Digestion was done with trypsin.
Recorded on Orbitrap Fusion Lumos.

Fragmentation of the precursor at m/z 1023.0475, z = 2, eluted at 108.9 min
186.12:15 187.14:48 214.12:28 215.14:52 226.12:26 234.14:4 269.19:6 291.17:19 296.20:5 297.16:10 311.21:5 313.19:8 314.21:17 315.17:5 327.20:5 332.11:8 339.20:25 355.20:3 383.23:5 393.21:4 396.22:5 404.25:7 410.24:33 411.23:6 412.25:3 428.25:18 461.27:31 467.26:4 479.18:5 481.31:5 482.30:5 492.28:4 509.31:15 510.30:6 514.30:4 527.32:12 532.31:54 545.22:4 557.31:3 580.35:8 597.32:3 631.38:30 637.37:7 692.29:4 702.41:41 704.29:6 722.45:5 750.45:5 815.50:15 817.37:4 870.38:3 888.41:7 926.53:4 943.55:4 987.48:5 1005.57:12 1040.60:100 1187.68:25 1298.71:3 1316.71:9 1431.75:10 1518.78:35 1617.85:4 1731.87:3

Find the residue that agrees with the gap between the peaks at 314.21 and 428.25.
A difference of 114.04 is observed; it matches asparagine (N), residue mass 114.04.

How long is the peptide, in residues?
Length: 20 residues.

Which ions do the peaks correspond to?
{"1040.60": "y11", "532.31": "y6", "215.14": "b2", "187.14": "a2", "702.41": "y8", "1518.78": "y15", "410.24": "b4-H2O", "461.27": "y5", "631.38": "y7", "214.12": "int(VN)", "226.12": "int(PQ)", "339.20": "int(PQI)", "1187.68": "y12", "291.17": "y3", "428.25": "b4", "314.21": "b3", "815.50": "y9", "186.12": "int(VN-CO)", "509.31": "b5-H2O", "527.32": "b5", "1431.75": "y14", "1316.71": "y13", "332.11": "int(SDE)", "313.19": "int(VNV)", "580.35": "int(PQIAVA)", "404.25": "y4", "510.30": "b5-NH3", "296.20": "b3-H2O", "315.17": "int(GLGS)", "987.48": "b9-H2O", "479.18": "int(SDEF)", "327.20": "int(LVN)", "514.30": "y6-H2O", "234.14": "y2", "943.55": "y10", "926.53": "y10-NH3", "1617.85": "y16", "597.32": "b6-NH3", "1298.71": "y13-H2O", "412.25": "int(QIAV)"}

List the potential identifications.
  TLVNVSDEFPQIAVAGLGSK: 99%

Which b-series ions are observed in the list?
b2, b3, b4 and b5.